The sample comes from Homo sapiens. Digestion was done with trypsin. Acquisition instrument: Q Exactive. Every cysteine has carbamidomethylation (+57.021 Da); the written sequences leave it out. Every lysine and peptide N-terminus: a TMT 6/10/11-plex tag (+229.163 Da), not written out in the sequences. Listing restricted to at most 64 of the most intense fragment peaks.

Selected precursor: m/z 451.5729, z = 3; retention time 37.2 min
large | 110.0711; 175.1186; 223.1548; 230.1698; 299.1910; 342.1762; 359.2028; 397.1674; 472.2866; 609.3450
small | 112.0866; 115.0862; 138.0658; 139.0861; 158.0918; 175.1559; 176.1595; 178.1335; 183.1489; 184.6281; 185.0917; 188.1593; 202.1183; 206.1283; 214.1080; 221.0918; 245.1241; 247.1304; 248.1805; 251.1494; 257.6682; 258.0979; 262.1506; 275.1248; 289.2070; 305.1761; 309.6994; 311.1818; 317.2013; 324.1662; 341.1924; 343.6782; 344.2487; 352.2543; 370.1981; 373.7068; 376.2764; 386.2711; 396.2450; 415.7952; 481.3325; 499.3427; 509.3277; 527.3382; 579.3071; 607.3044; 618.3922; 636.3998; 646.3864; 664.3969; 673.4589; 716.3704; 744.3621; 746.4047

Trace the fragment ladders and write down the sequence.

The precursor at m/z 451.5729 with charge 3+ has a neutral mass of 1351.697 Da.

We read the y series from the C-terminus, starting from water plus a proton (19.018):
y1 175.1186: +156.1008 = R
y2 262.1506: +87.0320 = S
y3 359.2028: +97.0522 = P
y4 472.2866: +113.0838 = L/I
y5 609.3450: +137.0584 = H
y6 746.4047: +137.0597 = H
Taking the last y ion from MH+ leaves 606.30 = unidentified residues

b ladder (N-terminus first), start = proton (1.007):
b1 397.1674: +396.1601 = S(+79.97) with the terminal +229.16
b3 607.3044: +210.1370 = tentatively L/I + P, order unknown
b4 744.3621: +137.0577 = H

Sequence with mass gaps: S[Phospho][210.1370]HHLPSR. L stands for leucine or isoleucine, which have the same mass.

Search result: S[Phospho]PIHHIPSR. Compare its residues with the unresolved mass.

PI accounts for the 210.1370 gap (calc. 210.137).
Calculated mass 1351.696 Da; observed 1351.697 Da.

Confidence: 0.99
Explained peaks: 175.1186 y1, 262.1506 y2, 359.2028 y3, 472.2866 y4, 609.3450 y5, 305.1761 y5²⁺, 746.4047 y6, 373.7068 y6²⁺, 397.1674 b1, 607.3044 b3, 744.3621 b4, 158.0918 y1-NH3, 245.1241 y2-NH3, 341.1924 y3-H2O, 342.1762 y3-NH3, 396.2450 b2-H3PO4, 509.3277 b3-H3PO4, 646.3864 b4-H3PO4, 579.3071 a3, 716.3704 a4, 185.0917 internal PS, 223.1548 internal IH-CO, 247.1304 internal HH-CO, 251.1494 internal IH, 275.1248 internal HH, 110.0711 Imm-H, 112.0866 Imm-R-NH3, 230.1698 tag ion